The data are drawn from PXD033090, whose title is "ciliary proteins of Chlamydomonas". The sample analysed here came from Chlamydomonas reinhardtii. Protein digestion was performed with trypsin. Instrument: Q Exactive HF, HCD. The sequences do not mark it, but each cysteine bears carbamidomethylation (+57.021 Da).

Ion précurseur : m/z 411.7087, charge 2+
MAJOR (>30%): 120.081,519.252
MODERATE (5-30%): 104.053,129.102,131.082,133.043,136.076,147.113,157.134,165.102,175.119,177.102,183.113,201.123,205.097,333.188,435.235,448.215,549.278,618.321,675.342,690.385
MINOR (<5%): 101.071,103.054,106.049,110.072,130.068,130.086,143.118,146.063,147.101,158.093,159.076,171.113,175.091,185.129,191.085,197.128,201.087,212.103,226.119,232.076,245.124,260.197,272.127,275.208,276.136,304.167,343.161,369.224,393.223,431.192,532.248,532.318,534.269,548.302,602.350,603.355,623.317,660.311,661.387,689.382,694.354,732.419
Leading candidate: FGVADASR [near certain, 99%]
Modified residues: none; Molecular formula: C35H55N11O12; Matched intensity: 58%; Backbone bonds with an ion: 6 of 7; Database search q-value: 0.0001; Neutral mass: 821.403 Da; Order not shown by the fragments: A6-S7
Peak labels:
  120.081 imm F
  131.082 internal AS-CO
  143.118 internal VA-CO
  158.093 y1-NH3
  159.076 internal AS
  171.113 internal VA
  175.119 y1
  177.102 a2
  205.097 b2
  245.124 y2-NH3
  304.167 b3
  333.188 y3
  343.161 internal GVAD
  431.192 y4-NH3
  448.215 y4
  519.252 y5
  618.321 y6
  675.342 y7